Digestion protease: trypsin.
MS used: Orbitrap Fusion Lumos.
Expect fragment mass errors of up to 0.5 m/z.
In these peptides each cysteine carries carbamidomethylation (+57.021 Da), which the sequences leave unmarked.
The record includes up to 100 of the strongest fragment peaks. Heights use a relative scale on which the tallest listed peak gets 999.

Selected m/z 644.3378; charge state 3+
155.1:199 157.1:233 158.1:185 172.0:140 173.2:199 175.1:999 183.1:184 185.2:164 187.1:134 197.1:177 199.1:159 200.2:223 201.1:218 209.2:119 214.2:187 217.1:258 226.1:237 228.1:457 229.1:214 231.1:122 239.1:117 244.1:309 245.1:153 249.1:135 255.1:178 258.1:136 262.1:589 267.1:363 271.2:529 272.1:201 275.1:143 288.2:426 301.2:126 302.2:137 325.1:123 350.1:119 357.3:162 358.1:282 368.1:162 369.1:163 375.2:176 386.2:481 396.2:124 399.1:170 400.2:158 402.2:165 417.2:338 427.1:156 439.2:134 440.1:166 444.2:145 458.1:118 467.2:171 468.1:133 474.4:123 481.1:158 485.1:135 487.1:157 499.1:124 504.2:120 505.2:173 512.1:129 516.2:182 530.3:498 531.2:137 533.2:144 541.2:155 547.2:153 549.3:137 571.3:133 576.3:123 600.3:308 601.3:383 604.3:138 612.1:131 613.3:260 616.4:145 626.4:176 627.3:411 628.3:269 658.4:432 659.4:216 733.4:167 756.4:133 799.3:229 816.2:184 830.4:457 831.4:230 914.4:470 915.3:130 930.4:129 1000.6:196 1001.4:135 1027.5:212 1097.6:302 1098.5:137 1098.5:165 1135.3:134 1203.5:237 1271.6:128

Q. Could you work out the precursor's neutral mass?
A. Evaluating 3 × (m/z − 1.00728) gives 1929.992 Da.

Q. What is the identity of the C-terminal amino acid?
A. That is arginine (R).

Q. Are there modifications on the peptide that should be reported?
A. No.

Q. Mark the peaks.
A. 175.1: y1; 288.2: y2; 417.2: y3; 209.2: y3^2; 530.3: y4; 658.4: y5; 830.4: y7; 1000.6: y9; 1097.6: y10; 549.3: y10^2; 600.3: y11^2; 467.2: b4; 604.3: b5; 157.1: y1-18; 271.2: y2-17; 756.4: y6-17; 183.1: b2-18; 302.2: a3; 439.2: a4; 531.2: y4 iso1; 659.4: y5 iso1; 831.4: y7 iso1; 1001.4: y9 iso1; 1098.5: y10 iso1

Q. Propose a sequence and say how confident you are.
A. VTEHHETPGLGDKIELR (99%)

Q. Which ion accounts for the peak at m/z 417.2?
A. The ion at m/z 417.2 is y3, corresponding to the last 3 residues (ELR), charge 1+.

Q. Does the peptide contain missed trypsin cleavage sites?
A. Count: 1. Location: after K13.

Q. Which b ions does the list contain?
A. b4 and b5.